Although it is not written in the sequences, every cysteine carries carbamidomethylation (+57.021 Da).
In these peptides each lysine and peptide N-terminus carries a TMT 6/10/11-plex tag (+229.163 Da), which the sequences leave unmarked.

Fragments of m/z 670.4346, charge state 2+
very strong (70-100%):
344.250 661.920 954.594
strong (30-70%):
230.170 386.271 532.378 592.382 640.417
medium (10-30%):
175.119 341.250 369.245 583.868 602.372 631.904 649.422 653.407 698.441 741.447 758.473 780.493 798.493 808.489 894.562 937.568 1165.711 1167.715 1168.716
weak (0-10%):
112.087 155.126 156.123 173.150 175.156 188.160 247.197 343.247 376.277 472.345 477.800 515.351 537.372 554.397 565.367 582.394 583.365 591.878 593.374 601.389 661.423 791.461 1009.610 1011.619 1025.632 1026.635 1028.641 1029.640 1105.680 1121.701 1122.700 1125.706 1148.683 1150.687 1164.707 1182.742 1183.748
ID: RPVPEKR 0.95
Monoisotopic mass: 1338.8501 Da
Precursor mass error: +3.4 ppm
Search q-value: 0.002
Organism: Mus musculus
Precursor neutral mass: 1338.855 Da
What each peak is:
| m/z | ion |
|---|---|
| 112.087 | immonium R-NH3 |
| 175.119 | y(1) |
| 230.170 | whole tag |
| 386.271 | b(1) |
| 477.800 | y(6)++ |
| 515.351 | y(2)-NH3 |
| 532.378 | y(2) |
| 554.397 | a(3) |
| 565.367 | b(3)-NH3 |
| 582.394 | b(3) |
| 661.423 | y(3) |
| 661.920 | prec-NH3++ |
| 741.447 | y(4)-NH3 |
| 758.473 | y(4) |
| 780.493 | a(5) |
| 791.461 | b(5)-NH3 |
| 808.489 | b(5) |
| 937.568 | y(6)-NH3 |
| 954.594 | y(6) |

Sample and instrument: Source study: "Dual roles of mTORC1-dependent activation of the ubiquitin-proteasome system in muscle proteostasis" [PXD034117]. The specimen is from Mus musculus. Experimental condition: material: skeletal muscle. The protein sample was treated with trypsin for digestion. Acquisition was done on Q Exactive HF.